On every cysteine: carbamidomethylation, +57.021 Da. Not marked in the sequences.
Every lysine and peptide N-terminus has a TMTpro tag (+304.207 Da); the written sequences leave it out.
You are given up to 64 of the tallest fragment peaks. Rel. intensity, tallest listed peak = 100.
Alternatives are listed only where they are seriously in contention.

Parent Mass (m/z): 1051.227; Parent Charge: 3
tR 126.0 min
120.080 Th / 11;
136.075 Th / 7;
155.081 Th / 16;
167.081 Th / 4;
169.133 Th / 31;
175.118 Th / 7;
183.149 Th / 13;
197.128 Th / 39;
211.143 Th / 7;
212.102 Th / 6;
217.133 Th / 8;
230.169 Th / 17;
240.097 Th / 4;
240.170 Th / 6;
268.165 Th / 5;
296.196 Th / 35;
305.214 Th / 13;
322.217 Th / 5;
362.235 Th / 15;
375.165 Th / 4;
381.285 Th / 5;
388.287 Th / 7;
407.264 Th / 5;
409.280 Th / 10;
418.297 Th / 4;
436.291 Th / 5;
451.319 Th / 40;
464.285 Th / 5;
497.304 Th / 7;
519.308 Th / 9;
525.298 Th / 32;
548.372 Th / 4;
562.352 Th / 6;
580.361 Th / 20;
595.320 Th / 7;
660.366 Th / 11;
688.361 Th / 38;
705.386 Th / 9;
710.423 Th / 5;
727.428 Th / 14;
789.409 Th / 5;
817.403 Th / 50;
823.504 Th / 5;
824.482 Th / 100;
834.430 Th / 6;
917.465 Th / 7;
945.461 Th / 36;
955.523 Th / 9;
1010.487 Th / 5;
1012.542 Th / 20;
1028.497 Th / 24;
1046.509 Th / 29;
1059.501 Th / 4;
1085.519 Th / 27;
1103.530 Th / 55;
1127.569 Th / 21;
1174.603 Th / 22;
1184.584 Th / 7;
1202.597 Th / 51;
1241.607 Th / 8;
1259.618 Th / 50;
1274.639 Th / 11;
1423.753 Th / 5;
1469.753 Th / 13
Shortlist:
1) GYYEQTGVGPLPVVLFN[Deamidated]GMPFEK, probability 99%
PTMs: deamidation on N17; Chemical formula: C136[13C]14H225N27[15N]4O40S; Monoisotopic mass: 3150.6597 Da; Intensity explained: 86%; Cleavages seen: 18 of 22; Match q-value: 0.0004; Observed mass: 3150.659 Da; Order taken from the database: P10-L11, P12-L15
Peaks accounted for:
120.080 Th / 11 (imm(F));
136.075 Th / 7 (imm(Y));
155.081 Th / 16 (internal GP);
167.081 Th / 4 (unknown);
169.133 Th / 31 (internal PV-CO);
175.118 Th / 7 (unknown);
183.149 Th / 13 (internal PL-CO);
197.128 Th / 39 (internal PV);
211.143 Th / 7 (internal PL);
212.102 Th / 6 (unknown);
217.133 Th / 8 (unknown);
230.169 Th / 17 (unknown);
240.097 Th / 4 (unknown);
240.170 Th / 6 (unknown);
268.165 Th / 5 (internal GPL);
296.196 Th / 35 (internal PVV);
305.214 Th / 13 (cleaved tag);
322.217 Th / 5 (unknown);
362.235 Th / 15 (b1);
375.165 Th / 4 (unknown);
381.285 Th / 5 (unknown);
388.287 Th / 7 (unknown);
407.264 Th / 5 (internal PLPV);
409.280 Th / 10 (internal LPVV);
418.297 Th / 4 (unknown);
436.291 Th / 5 (unknown);
451.319 Th / 40 (y1);
464.285 Th / 5 (unknown);
497.304 Th / 7 (a2);
519.308 Th / 9 (unknown);
525.298 Th / 32 (b2);
548.372 Th / 4 (unknown);
562.352 Th / 6 (y2-H2O);
580.361 Th / 20 (y2);
595.320 Th / 7 (unknown);
660.366 Th / 11 (a3);
688.361 Th / 38 (b3);
705.386 Th / 9 (unknown);
710.423 Th / 5 (unknown);
727.428 Th / 14 (y3);
789.409 Th / 5 (a4);
817.403 Th / 50 (b4);
823.504 Th / 5 (unknown);
824.482 Th / 100 (y4);
834.430 Th / 6 (unknown);
917.465 Th / 7 (a5);
945.461 Th / 36 (b5);
955.523 Th / 9 (y5);
1010.487 Th / 5 (unknown);
1012.542 Th / 20 (y6);
1028.497 Th / 24 (b6-H2O);
1046.509 Th / 29 (b6);
1059.501 Th / 4 (unknown);
1085.519 Th / 27 (b7-H2O);
1103.530 Th / 55 (b7);
1127.569 Th / 21 (y7);
1174.603 Th / 22 (a8);
1184.584 Th / 7 (b8-H2O);
1202.597 Th / 51 (b8);
1241.607 Th / 8 (b9-H2O);
1259.618 Th / 50 (b9);
1274.639 Th / 11 (y8);
1423.753 Th / 5 (unknown);
1469.753 Th / 13 (b11)

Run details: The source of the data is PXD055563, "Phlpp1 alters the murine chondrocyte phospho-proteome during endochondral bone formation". The sample was obtained from Mus musculus. Peptides were produced with trypsin as the protease. MS used: Orbitrap Fusion Lumos.